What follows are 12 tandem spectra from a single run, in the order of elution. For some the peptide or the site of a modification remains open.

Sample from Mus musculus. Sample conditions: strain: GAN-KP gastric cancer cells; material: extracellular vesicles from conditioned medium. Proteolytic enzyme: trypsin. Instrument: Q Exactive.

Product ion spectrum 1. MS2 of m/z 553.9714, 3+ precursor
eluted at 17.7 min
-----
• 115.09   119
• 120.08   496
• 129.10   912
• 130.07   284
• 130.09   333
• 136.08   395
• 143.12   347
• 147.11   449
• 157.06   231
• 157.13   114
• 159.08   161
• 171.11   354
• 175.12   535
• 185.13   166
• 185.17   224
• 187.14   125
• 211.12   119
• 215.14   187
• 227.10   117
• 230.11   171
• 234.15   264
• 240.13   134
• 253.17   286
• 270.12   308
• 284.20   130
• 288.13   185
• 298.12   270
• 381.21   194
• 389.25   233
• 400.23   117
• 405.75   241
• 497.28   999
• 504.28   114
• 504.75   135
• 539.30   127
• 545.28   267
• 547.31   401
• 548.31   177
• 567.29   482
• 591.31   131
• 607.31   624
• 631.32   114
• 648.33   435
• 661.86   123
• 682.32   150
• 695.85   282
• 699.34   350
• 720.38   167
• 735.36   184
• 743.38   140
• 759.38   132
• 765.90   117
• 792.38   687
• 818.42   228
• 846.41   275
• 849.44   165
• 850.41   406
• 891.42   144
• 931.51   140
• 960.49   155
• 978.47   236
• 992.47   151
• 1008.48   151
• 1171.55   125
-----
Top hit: LRLEAARPADAGTYR [0.90]
Calculated mass: 1658.8853 Da
Explained intensity: 22%
Explained peaks:
-----
• 115.09   119 = ?
• 120.08   496 = ?
• 129.10   912 = ?
• 130.07   284 = ?
• 130.09   333 = ?
• 136.08   395 = imm. Y
• 143.12   347 = ?
• 147.11   449 = ?
• 157.06   231 = ?
• 157.13   114 = ?
• 159.08   161 = ?
• 171.11   354 = ?
• 175.12   535 = y1+
• 185.13   166 = ?
• 185.17   224 = ?
• 187.14   125 = ?
• 211.12   119 = ?
• 215.14   187 = ?
• 227.10   117 = ?
• 230.11   171 = int. AGT
• 234.15   264 = ?
• 240.13   134 = ?
• 253.17   286 = b2-NH3+
• 270.12   308 = ?
• 284.20   130 = ?
• 288.13   185 = ?
• 298.12   270 = ?
• 381.21   194 = ?
• 389.25   233 = ?
• 400.23   117 = ?
• 405.75   241 = b7++
• 497.28   999 = ?
• 504.28   114 = ?
• 504.75   135 = ?
• 539.30   127 = ?
• 545.28   267 = ?
• 547.31   401 = b10++
• 548.31   177 = ?
• 567.29   482 = y5+
• 591.31   131 = ?
• 607.31   624 = ?
• 631.32   114 = ?
• 648.33   435 = ?
• 661.86   123 = b13++
• 682.32   150 = y6+
• 695.85   282 = y13++
• 699.34   350 = ?
• 720.38   167 = ?
• 735.36   184 = ?
• 743.38   140 = b14++
• 759.38   132 = ?
• 765.90   117 = ?
• 792.38   687 = ?
• 818.42   228 = ?
• 846.41   275 = ?
• 849.44   165 = ?
• 850.41   406 = y8+
• 891.42   144 = ?
• 931.51   140 = ?
• 960.49   155 = ?
• 978.47   236 = ?
• 992.47   151 = ?
• 1008.48   151 = ?
• 1171.55   125 = ?
-----

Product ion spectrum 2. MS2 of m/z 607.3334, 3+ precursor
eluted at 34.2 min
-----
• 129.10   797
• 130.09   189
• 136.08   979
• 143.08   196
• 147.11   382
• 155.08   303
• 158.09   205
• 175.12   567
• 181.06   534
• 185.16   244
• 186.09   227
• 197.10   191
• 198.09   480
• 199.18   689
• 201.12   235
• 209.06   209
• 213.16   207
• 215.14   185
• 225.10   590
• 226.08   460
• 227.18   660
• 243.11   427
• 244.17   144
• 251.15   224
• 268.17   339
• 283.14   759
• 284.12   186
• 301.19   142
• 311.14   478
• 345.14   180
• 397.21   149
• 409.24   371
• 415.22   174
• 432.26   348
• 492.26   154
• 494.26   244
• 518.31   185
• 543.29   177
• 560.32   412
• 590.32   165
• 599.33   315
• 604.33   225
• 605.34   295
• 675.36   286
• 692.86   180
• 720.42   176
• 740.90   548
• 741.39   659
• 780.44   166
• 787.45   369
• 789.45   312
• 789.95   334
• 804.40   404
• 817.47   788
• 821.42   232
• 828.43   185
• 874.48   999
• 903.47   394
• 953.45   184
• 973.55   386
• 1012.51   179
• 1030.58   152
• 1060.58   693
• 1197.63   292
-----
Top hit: QNPGILHSVSGGLQSAVR [0.99]
Calculated mass: 1818.9700 Da
Explained intensity: 37%
Explained peaks:
-----
• 129.10   797 = ?
• 130.09   189 = ?
• 136.08   979 = ?
• 143.08   196 = ?
• 147.11   382 = ?
• 155.08   303 = ?
• 158.09   205 = y1-NH3+
• 175.12   567 = y1+
• 181.06   534 = ?
• 185.16   244 = ?
• 186.09   227 = ?
• 197.10   191 = ?
• 198.09   480 = ?
• 199.18   689 = ?
• 201.12   235 = ?
• 209.06   209 = ?
• 213.16   207 = ?
• 215.14   185 = ?
• 225.10   590 = b2-H2O+
• 226.08   460 = b2-NH3+
• 227.18   660 = ?
• 243.11   427 = b2+
• 244.17   144 = ?
• 251.15   224 = ?
• 268.17   339 = int. PGI
• 283.14   759 = ?
• 284.12   186 = ?
• 301.19   142 = ?
• 311.14   478 = ?
• 345.14   180 = ?
• 397.21   149 = ?
• 409.24   371 = ?
• 415.22   174 = b8-H2O++
• 432.26   348 = y4+
• 492.26   154 = b5-H2O+
• 494.26   244 = ?
• 518.31   185 = int. PGILH
• 543.29   177 = y5-NH3+
• 560.32   412 = y5+
• 590.32   165 = y12-H2O++
• 599.33   315 = y12++
• 604.33   225 = ?
• 605.34   295 = b6-H2O+
• 675.36   286 = ?
• 692.86   180 = ?
• 720.42   176 = ?
• 740.90   548 = ?
• 741.39   659 = ?
• 780.44   166 = y16-H2O++
• 787.45   369 = y8+
• 789.45   312 = y16++
• 789.95   334 = y16++ isotope
• 804.40   404 = ?
• 817.47   788 = ?
• 821.42   232 = ?
• 828.43   185 = ?
• 874.48   999 = y9+
• 903.47   394 = ?
• 953.45   184 = ?
• 973.55   386 = y10+
• 1012.51   179 = ?
• 1030.58   152 = ?
• 1060.58   693 = y11+
• 1197.63   292 = y12+
-----

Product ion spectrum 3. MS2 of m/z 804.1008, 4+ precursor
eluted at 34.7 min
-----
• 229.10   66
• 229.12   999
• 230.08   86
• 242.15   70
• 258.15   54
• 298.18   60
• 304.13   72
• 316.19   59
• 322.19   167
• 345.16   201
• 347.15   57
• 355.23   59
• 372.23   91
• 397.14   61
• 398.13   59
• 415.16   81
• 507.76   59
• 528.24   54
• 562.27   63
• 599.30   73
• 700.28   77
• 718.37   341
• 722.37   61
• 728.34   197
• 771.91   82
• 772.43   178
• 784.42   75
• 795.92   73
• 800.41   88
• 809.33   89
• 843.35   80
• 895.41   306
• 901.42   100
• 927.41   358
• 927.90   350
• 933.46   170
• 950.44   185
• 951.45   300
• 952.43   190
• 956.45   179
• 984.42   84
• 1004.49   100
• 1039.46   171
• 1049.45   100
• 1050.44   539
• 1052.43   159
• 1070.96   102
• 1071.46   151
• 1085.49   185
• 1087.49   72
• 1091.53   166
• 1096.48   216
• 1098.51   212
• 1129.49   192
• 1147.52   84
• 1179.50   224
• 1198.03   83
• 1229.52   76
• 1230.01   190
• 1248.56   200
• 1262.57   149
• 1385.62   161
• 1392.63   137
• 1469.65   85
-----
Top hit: VEIGGDGQTTDGTEPSHM[Oxidation]HYELDENYFR [0.90]
Calculated mass: 3212.3629 Da
Explained intensity: 33%
Explained peaks:
-----
• 229.10   66 = ?
• 229.12   999 = b2+
• 230.08   86 = int. GGD
• 242.15   70 = ?
• 258.15   54 = ?
• 298.18   60 = ?
• 304.13   72 = ?
• 316.19   59 = ?
• 322.19   167 = y2+
• 345.16   201 = ?
• 347.15   57 = ?
• 355.23   59 = ?
• 372.23   91 = ?
• 397.14   61 = ?
• 398.13   59 = ?
• 415.16   81 = ?
• 507.76   59 = ?
• 528.24   54 = ?
• 562.27   63 = ?
• 599.30   73 = y4+
• 700.28   77 = ?
• 718.37   341 = ?
• 722.37   61 = ?
• 728.34   197 = y5+
• 771.91   82 = ?
• 772.43   178 = ?
• 784.42   75 = ?
• 795.92   73 = ?
• 800.41   88 = ?
• 809.33   89 = ?
• 843.35   80 = ?
• 895.41   306 = y14-CH4SO++
• 901.42   100 = ?
• 927.41   358 = y14++
• 927.90   350 = ?
• 933.46   170 = ?
• 950.44   185 = ?
• 951.45   300 = ?
• 952.43   190 = ?
• 956.45   179 = y7+
• 984.42   84 = ?
• 1004.49   100 = ?
• 1039.46   171 = ?
• 1049.45   100 = ?
• 1050.44   539 = ?
• 1052.43   159 = ?
• 1070.96   102 = y17++
• 1071.46   151 = y17++ isotope
• 1085.49   185 = y8+
• 1087.49   72 = ?
• 1091.53   166 = ?
• 1096.48   216 = ?
• 1098.51   212 = ?
• 1129.49   192 = ?
• 1147.52   84 = ?
• 1179.50   224 = ?
• 1198.03   83 = ?
• 1229.52   76 = y20++
• 1230.01   190 = ?
• 1248.56   200 = y9+
• 1262.57   149 = ?
• 1385.62   161 = y10+
• 1392.63   137 = ?
• 1469.65   85 = ?
-----

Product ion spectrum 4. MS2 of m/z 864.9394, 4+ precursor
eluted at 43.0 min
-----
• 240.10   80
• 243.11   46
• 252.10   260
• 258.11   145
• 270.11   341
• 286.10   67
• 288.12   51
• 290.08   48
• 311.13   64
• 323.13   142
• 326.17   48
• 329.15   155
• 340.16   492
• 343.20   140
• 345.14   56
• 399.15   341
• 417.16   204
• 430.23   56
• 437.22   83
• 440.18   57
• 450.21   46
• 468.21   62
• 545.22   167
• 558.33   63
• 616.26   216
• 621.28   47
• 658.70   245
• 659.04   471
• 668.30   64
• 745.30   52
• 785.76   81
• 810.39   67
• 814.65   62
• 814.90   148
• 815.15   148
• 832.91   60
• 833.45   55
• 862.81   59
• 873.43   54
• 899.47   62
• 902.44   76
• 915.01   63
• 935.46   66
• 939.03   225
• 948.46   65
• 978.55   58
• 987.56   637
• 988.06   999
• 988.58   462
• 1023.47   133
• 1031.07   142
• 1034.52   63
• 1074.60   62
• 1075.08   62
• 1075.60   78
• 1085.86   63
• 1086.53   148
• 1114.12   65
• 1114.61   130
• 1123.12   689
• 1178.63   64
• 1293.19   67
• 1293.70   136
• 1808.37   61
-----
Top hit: [Acetyl]-ASSEQAEQPNQPSSPPGSENVVPREPLIATAVK [0.90]
Calculated mass: 3455.7169 Da
Explained intensity: 64%
Explained peaks:
-----
• 240.10   80 = ?
• 243.11   46 = ?
• 252.10   260 = ?
• 258.11   145 = ?
• 270.11   341 = b3-H2O+
• 286.10   67 = ?
• 288.12   51 = b3+
• 290.08   48 = ?
• 311.13   64 = int. EQA-H2O
• 323.13   142 = ?
• 326.17   48 = ?
• 329.15   155 = int. EQA
• 340.16   492 = int. QPN
• 343.20   140 = int. ATAV
• 345.14   56 = int. SEQ
• 399.15   341 = b4-H2O+
• 417.16   204 = b4+
• 430.23   56 = ?
• 437.22   83 = int. PNQP
• 440.18   57 = ?
• 450.21   46 = ?
• 468.21   62 = int. PPGSE
• 545.22   167 = b5+
• 558.33   63 = ?
• 616.26   216 = b6+
• 621.28   47 = ?
• 658.70   245 = y19+++
• 659.04   471 = y19+++ isotope
• 668.30   64 = ?
• 745.30   52 = b7+
• 785.76   81 = ?
• 810.39   67 = ?
• 814.65   62 = ?
• 814.90   148 = ?
• 815.15   148 = ?
• 832.91   60 = ?
• 833.45   55 = ?
• 862.81   59 = ?
• 873.43   54 = ?
• 899.47   62 = ?
• 902.44   76 = ?
• 915.01   63 = ?
• 935.46   66 = ?
• 939.03   225 = y18++
• 948.46   65 = ?
• 978.55   58 = y19-H2O++
• 987.56   637 = y19++
• 988.06   999 = y19++ isotope
• 988.58   462 = ?
• 1023.47   133 = ?
• 1031.07   142 = y20++
• 1034.52   63 = ?
• 1074.60   62 = y21++
• 1075.08   62 = ?
• 1075.60   78 = ?
• 1085.86   63 = ?
• 1086.53   148 = ?
• 1114.12   65 = y22-H2O++
• 1114.61   130 = y22-NH3++
• 1123.12   689 = y22++
• 1178.63   64 = y23-NH3++
• 1293.19   67 = ?
• 1293.70   136 = ?
• 1808.37   61 = ?
-----

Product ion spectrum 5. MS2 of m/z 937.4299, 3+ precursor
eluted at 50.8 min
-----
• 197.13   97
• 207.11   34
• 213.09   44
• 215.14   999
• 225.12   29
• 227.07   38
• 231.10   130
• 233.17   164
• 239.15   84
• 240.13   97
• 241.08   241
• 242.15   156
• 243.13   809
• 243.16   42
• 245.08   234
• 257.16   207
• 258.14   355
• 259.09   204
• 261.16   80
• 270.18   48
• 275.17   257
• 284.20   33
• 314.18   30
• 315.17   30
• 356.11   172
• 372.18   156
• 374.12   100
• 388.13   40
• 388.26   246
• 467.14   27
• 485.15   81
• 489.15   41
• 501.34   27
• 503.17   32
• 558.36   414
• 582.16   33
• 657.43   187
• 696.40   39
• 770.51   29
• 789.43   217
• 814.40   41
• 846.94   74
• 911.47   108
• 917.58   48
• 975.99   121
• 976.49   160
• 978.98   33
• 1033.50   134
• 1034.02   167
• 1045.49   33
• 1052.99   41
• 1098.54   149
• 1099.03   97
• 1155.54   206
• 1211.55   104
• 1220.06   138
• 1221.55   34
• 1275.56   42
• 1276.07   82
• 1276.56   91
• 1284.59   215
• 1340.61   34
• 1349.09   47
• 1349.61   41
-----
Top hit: LEEEDEDEEDGERGC[Carbamidomethyl]TFLVGLIQK [0.99]
Calculated mass: 2809.2600 Da
Explained intensity: 84%
Explained peaks:
-----
• 197.13   97 = ?
• 207.11   34 = ?
• 213.09   44 = ?
• 215.14   999 = a2+
• 225.12   29 = b2-H2O+
• 227.07   38 = int. ED-H2O
• 231.10   130 = int. EE-CO
• 233.17   164 = int. FL-CO
• 239.15   84 = ?
• 240.13   97 = ?
• 241.08   241 = int. EE-H2O
• 242.15   156 = int. IQ
• 243.13   809 = b2+
• 243.16   42 = ?
• 245.08   234 = int. ED
• 257.16   207 = y2-H2O+
• 258.14   355 = y2-NH3+
• 259.09   204 = int. EE
• 261.16   80 = int. FL
• 270.18   48 = int. LVG
• 275.17   257 = y2+
• 284.20   33 = int. GLI
• 314.18   30 = ?
• 315.17   30 = ?
• 356.11   172 = int. EED-H2O
• 372.18   156 = b3+
• 374.12   100 = int. EED
• 388.13   40 = int. EEE
• 388.26   246 = y3+
• 467.14   27 = ?
• 485.15   81 = ?
• 489.15   41 = int. EDED
• 501.34   27 = y4+
• 503.17   32 = int. EEED
• 558.36   414 = y5+
• 582.16   33 = ?
• 657.43   187 = y6+
• 696.40   39 = y12++
• 770.51   29 = y7+
• 789.43   217 = y14++
• 814.40   41 = ?
• 846.94   74 = y15++
• 911.47   108 = y16++
• 917.58   48 = y8+
• 975.99   121 = y17++
• 976.49   160 = y17++ isotope
• 978.98   33 = ?
• 1033.50   134 = y18++
• 1034.02   167 = ?
• 1045.49   33 = ?
• 1052.99   41 = ?
• 1098.54   149 = ?
• 1099.03   97 = ?
• 1155.54   206 = y20++
• 1211.55   104 = y21-NH3++
• 1220.06   138 = y21++
• 1221.55   34 = ?
• 1275.56   42 = y22-H2O++
• 1276.07   82 = y22-NH3++
• 1276.56   91 = ?
• 1284.59   215 = y22++
• 1340.61   34 = y23-NH3++
• 1349.09   47 = y23++
• 1349.61   41 = ?
-----

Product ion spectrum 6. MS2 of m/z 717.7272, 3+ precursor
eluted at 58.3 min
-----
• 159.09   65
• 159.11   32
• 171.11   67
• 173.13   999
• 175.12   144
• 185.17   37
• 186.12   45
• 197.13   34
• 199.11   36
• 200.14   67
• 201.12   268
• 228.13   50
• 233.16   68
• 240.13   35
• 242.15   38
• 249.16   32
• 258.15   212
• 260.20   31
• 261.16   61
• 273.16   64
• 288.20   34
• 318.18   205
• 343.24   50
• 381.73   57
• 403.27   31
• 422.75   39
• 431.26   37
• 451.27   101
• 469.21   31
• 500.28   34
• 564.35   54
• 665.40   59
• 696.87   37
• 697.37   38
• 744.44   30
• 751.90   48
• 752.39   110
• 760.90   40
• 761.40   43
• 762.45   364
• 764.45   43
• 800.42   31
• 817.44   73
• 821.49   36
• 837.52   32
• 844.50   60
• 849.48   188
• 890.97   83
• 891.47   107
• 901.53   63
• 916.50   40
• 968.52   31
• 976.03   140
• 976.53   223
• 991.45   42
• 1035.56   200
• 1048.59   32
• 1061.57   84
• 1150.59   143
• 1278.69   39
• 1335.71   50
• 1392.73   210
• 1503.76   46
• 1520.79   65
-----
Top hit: TVGLFLQGGKDWSPTLYIR [0.99]
Calculated mass: 2150.1524 Da
Explained intensity: 83%
Explained peaks:
-----
• 159.09   65 = imm. W
• 159.11   32 = ?
• 171.11   67 = int. GL
• 173.13   999 = a2+
• 175.12   144 = y1+
• 185.17   37 = ?
• 186.12   45 = int. GK
• 197.13   34 = ?
• 199.11   36 = int. PT
• 200.14   67 = ?
• 201.12   268 = b2+
• 228.13   50 = ?
• 233.16   68 = int. LF-CO
• 240.13   35 = b3-H2O+
• 242.15   38 = int. LQ
• 249.16   32 = ?
• 258.15   212 = b3+
• 260.20   31 = ?
• 261.16   61 = int. LF
• 273.16   64 = ?
• 288.20   34 = y2+
• 318.18   205 = int. GLF
• 343.24   50 = ?
• 381.73   57 = y6++
• 403.27   31 = ?
• 422.75   39 = ?
• 431.26   37 = int. GLFL
• 451.27   101 = y3+
• 469.21   31 = ?
• 500.28   34 = ?
• 564.35   54 = y4+
• 665.40   59 = y5+
• 696.87   37 = y12++
• 697.37   38 = y12++ isotope
• 744.44   30 = y6-H2O+
• 751.90   48 = y13-H2O++
• 752.39   110 = y13-NH3++
• 760.90   40 = y13++
• 761.40   43 = y13++ isotope
• 762.45   364 = y6+
• 764.45   43 = ?
• 800.42   31 = ?
• 817.44   73 = y14++
• 821.49   36 = ?
• 837.52   32 = ?
• 844.50   60 = ?
• 849.48   188 = y7+
• 890.97   83 = y15++
• 891.47   107 = y15++ isotope
• 901.53   63 = ?
• 916.50   40 = ?
• 968.52   31 = ?
• 976.03   140 = y17++
• 976.53   223 = y17++ isotope
• 991.45   42 = ?
• 1035.56   200 = y8+
• 1048.59   32 = ?
• 1061.57   84 = ?
• 1150.59   143 = y9+
• 1278.69   39 = y10+
• 1335.71   50 = y11+
• 1392.73   210 = y12+
• 1503.76   46 = y13-NH3+
• 1520.79   65 = y13+
-----

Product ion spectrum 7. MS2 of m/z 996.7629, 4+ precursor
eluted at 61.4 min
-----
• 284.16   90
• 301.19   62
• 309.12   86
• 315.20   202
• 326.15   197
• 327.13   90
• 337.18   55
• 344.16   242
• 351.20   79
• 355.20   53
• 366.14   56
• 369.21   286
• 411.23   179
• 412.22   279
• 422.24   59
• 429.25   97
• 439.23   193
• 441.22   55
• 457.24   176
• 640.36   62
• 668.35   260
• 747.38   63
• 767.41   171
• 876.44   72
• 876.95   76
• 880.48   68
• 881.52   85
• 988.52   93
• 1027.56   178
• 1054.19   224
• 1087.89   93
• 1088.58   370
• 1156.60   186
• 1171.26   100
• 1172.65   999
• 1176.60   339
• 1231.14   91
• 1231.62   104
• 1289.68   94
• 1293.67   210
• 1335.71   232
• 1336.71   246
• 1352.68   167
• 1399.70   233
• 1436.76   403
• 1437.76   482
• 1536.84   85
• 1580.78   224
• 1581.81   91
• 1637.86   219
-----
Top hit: QASGIPGLTPTEEKDGNLPDIVNSGSLHEFLVNLHER [0.90]
Calculated mass: 3983.0025 Da
Explained intensity: 37%
Explained peaks:
-----
• 284.16   90 = ?
• 301.19   62 = ?
• 309.12   86 = ?
• 315.20   202 = ?
• 326.15   197 = b4-H2O+
• 327.13   90 = b4-NH3+
• 337.18   55 = ?
• 344.16   242 = b4+
• 351.20   79 = ?
• 355.20   53 = int. SGIP
• 366.14   56 = ?
• 369.21   286 = int. PGLT
• 411.23   179 = ?
• 412.22   279 = ?
• 422.24   59 = ?
• 429.25   97 = ?
• 439.23   193 = b5-H2O+
• 441.22   55 = y3+
• 457.24   176 = b5+
• 640.36   62 = ?
• 668.35   260 = y5+
• 747.38   63 = ?
• 767.41   171 = y6+
• 876.44   72 = y15++
• 876.95   76 = ?
• 880.48   68 = ?
• 881.52   85 = ?
• 988.52   93 = ?
• 1027.56   178 = y8+
• 1054.19   224 = ?
• 1087.89   93 = ?
• 1088.58   370 = y19++
• 1156.60   186 = y9+
• 1171.26   100 = ?
• 1172.65   999 = ?
• 1176.60   339 = y32+++
• 1231.14   91 = ?
• 1231.62   104 = ?
• 1289.68   94 = ?
• 1293.67   210 = y10+
• 1335.71   232 = ?
• 1336.71   246 = ?
• 1352.68   167 = ?
• 1399.70   233 = ?
• 1436.76   403 = ?
• 1437.76   482 = ?
• 1536.84   85 = ?
• 1580.78   224 = ?
• 1581.81   91 = ?
• 1637.86   219 = y14+
-----

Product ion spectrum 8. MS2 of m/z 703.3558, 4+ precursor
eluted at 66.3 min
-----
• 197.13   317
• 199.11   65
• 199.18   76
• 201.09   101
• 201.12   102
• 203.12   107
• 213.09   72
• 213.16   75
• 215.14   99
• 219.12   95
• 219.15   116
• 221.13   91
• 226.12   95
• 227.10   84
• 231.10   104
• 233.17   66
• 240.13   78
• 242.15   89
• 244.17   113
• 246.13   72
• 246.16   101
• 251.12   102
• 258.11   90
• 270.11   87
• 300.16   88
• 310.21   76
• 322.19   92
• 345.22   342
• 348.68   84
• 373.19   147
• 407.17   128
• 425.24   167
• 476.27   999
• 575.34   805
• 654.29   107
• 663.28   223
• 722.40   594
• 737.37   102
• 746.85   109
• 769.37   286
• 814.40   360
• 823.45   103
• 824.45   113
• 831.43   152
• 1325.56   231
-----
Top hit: MFQLHNDEKYWPVLDATFVMVAR [0.90]
Calculated mass: 2809.3720 Da
Explained intensity: 53%
Explained peaks:
-----
• 197.13   317 = int. PV
• 199.11   65 = ?
• 199.18   76 = ?
• 201.09   101 = ?
• 201.12   102 = ?
• 203.12   107 = ?
• 213.09   72 = ?
• 213.16   75 = int. VL
• 215.14   99 = ?
• 219.12   95 = ?
• 219.15   116 = ?
• 221.13   91 = ?
• 226.12   95 = ?
• 227.10   84 = ?
• 231.10   104 = ?
• 233.17   66 = ?
• 240.13   78 = ?
• 242.15   89 = int. QL
• 244.17   113 = ?
• 246.13   72 = ?
• 246.16   101 = y2+
• 251.12   102 = a2+
• 258.11   90 = ?
• 270.11   87 = ?
• 300.16   88 = int. LDA
• 310.21   76 = int. PVL
• 322.19   92 = ?
• 345.22   342 = y3+
• 348.68   84 = ?
• 373.19   147 = ?
• 407.17   128 = b3+
• 425.24   167 = int. PVLD
• 476.27   999 = y4+
• 575.34   805 = y5+
• 654.29   107 = ?
• 663.28   223 = ?
• 722.40   594 = y6+
• 737.37   102 = ?
• 746.85   109 = b11++
• 769.37   286 = ?
• 814.40   360 = ?
• 823.45   103 = y7+
• 824.45   113 = ?
• 831.43   152 = ?
• 1325.56   231 = ?
-----

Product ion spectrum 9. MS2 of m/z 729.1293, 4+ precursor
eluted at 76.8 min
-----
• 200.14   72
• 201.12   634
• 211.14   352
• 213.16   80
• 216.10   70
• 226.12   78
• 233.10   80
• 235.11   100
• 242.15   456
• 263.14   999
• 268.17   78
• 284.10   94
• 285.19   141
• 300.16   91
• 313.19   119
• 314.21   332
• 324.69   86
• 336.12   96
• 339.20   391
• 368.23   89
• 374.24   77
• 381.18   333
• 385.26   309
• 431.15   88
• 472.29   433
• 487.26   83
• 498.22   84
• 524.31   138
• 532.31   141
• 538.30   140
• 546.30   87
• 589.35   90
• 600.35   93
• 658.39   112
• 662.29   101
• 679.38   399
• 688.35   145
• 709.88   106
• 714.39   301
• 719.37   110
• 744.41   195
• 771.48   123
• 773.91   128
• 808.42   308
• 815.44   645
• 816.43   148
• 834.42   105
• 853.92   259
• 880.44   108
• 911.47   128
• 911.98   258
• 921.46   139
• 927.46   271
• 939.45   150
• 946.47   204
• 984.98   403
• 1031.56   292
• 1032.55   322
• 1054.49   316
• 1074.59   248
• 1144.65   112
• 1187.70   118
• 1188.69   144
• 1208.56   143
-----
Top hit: RKEYVVGELIWNFADFMTNQSPLR [0.90]
Calculated mass: 2912.4643 Da
Explained intensity: 22%
Explained peaks:
-----
• 200.14   72 = ?
• 201.12   634 = ?
• 211.14   352 = ?
• 213.16   80 = ?
• 216.10   70 = ?
• 226.12   78 = ?
• 233.10   80 = ?
• 235.11   100 = ?
• 242.15   456 = ?
• 263.14   999 = ?
• 268.17   78 = ?
• 284.10   94 = ?
• 285.19   141 = ?
• 300.16   91 = int. GEL
• 313.19   119 = ?
• 314.21   332 = ?
• 324.69   86 = ?
• 336.12   96 = ?
• 339.20   391 = ?
• 368.23   89 = y3-NH3+
• 374.24   77 = ?
• 381.18   333 = ?
• 385.26   309 = y3+
• 431.15   88 = ?
• 472.29   433 = y4+
• 487.26   83 = ?
• 498.22   84 = ?
• 524.31   138 = ?
• 532.31   141 = ?
• 538.30   140 = ?
• 546.30   87 = ?
• 589.35   90 = ?
• 600.35   93 = y5+
• 658.39   112 = ?
• 662.29   101 = ?
• 679.38   399 = ?
• 688.35   145 = ?
• 709.88   106 = ?
• 714.39   301 = y6+
• 719.37   110 = ?
• 744.41   195 = b12++
• 771.48   123 = ?
• 773.91   128 = ?
• 808.42   308 = ?
• 815.44   645 = y7+
• 816.43   148 = ?
• 834.42   105 = ?
• 853.92   259 = ?
• 880.44   108 = ?
• 911.47   128 = ?
• 911.98   258 = ?
• 921.46   139 = ?
• 927.46   271 = ?
• 939.45   150 = ?
• 946.47   204 = y8+
• 984.98   403 = ?
• 1031.56   292 = ?
• 1032.55   322 = ?
• 1054.49   316 = ?
• 1074.59   248 = b9+
• 1144.65   112 = ?
• 1187.70   118 = b10+
• 1188.69   144 = ?
• 1208.56   143 = y10+
-----

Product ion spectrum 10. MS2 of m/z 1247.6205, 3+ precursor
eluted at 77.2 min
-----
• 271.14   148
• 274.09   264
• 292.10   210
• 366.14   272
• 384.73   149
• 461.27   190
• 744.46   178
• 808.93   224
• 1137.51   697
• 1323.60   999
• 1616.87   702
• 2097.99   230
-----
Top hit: RWVTFC[Carbamidomethyl]SAEWPTFNVGWPQDGTFNLGIISQVK [0.60] / none of these [0.40]
Explained peaks:
-----
• 271.14   148 = ?
• 274.09   264 = ?
• 292.10   210 = ?
• 366.14   272 = ?
• 384.73   149 = ?
• 461.27   190 = y4+
• 744.46   178 = y7+
• 808.93   224 = y15++
• 1137.51   697 = b9+
• 1323.60   999 = b10+
• 1616.87   702 = y15+
• 2097.99   230 = ?
-----

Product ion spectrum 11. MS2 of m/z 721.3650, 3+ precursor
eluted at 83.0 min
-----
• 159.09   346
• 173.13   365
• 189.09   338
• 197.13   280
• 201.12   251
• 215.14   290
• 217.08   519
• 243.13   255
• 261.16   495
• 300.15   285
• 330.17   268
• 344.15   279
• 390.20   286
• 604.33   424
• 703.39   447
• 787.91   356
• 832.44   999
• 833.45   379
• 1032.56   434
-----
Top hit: SEVDEVEAALSSLEVTLEGGK [0.90]
Calculated mass: 2161.0638 Da
Explained intensity: 85%
Explained peaks:
-----
• 159.09   346 = ?
• 173.13   365 = int. LS-CO
• 189.09   338 = a2+
• 197.13   280 = int. TL-H2O
• 201.12   251 = int. LS
• 215.14   290 = int. TL
• 217.08   519 = b2+
• 243.13   255 = int. LE
• 261.16   495 = y3+
• 300.15   285 = int. VEA
• 330.17   268 = int. SLE
• 344.15   279 = int. EVD
• 390.20   286 = y4+
• 604.33   424 = y6+
• 703.39   447 = y7+
• 787.91   356 = ?
• 832.44   999 = y8+
• 833.45   379 = ?
• 1032.56   434 = y10+
-----

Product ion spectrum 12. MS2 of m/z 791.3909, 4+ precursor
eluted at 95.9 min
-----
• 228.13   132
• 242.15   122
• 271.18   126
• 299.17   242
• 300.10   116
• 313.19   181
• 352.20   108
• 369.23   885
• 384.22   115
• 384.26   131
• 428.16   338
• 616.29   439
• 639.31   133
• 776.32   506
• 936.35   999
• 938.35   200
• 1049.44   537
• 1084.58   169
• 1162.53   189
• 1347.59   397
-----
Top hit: EMGAGLYVGWAAAALQLLGGALLC[Carbamidomethyl]C[Carbamidomethyl]SC[Carbamidomethyl]PPR [0.60] / none of these [0.40]
Explained peaks:
-----
• 228.13   132 = ?
• 242.15   122 = int. LQ
• 271.18   126 = ?
• 299.17   242 = int. GAGL
• 300.10   116 = b3-H2O+
• 313.19   181 = int. ALQ
• 352.20   108 = y3-NH3+
• 369.23   885 = y3+
• 384.22   115 = ?
• 384.26   131 = ?
• 428.16   338 = ?
• 616.29   439 = y5+
• 639.31   133 = ?
• 776.32   506 = y6+
• 936.35   999 = y7+
• 938.35   200 = ?
• 1049.44   537 = y8+
• 1084.58   169 = ?
• 1162.53   189 = ?
• 1347.59   397 = ?
-----